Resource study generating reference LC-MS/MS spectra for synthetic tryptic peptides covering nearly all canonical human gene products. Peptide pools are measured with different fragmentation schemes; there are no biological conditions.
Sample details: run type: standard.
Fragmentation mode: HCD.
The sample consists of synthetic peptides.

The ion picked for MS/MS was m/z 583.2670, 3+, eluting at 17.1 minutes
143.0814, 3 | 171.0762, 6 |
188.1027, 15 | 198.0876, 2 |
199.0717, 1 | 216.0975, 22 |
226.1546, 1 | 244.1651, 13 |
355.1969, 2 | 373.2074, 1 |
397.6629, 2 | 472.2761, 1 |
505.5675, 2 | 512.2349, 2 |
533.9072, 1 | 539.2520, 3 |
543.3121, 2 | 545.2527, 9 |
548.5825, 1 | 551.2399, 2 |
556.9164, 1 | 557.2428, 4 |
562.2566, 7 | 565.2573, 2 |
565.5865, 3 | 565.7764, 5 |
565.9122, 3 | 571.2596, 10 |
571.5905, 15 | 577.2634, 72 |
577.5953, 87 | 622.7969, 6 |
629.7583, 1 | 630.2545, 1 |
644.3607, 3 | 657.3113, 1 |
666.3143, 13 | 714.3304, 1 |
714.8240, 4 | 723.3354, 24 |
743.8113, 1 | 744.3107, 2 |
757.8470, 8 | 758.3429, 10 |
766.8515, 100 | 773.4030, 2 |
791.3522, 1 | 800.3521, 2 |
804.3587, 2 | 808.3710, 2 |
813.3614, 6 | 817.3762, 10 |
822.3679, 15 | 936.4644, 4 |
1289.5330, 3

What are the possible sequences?
NTSNSNGHYETAVEPK
Est. probability: 99%

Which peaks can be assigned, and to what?
766.8515 = y_14(2+), 577.5953 = parent-NH3(3+), 577.2634 = parent-H2O(3+), 723.3354 = y_13(2+), 216.0975 = b_2, 188.1027 = a_2, 666.3143 = y_12(2+), 244.1651 = y_2, 758.3429 = y_14-NH3(2+), 817.3762 = y_15(2+), 545.2527 = y_15(3+), 757.8470 = y_14-H2O(2+), 622.7969 = y_11(2+), 565.7764 = y_10(2+), 714.8240 = y_13-NH3(2+), 936.4644 = y_8, 644.3607 = y_6, 198.0876 = b_2-H2O, 773.4030 = y_7, 808.3710 = y_15-H2O(2+), 355.1969 = y_3-H2O, 744.3107 = b_14-NH3(2+), 543.3121 = y_5, 397.6629 = b_8-H2O(2+), 226.1546 = y_2-H2O, 472.2761 = y_4, 743.8113 = b_14-H2O(2+), 630.2545 = b_12-NH3(2+), 629.7583 = b_12-H2O(2+), 373.2074 = y_3, 714.3304 = y_13-H2O(2+), 657.3113 = y_12-H2O(2+), 199.0717 = b_2-NH3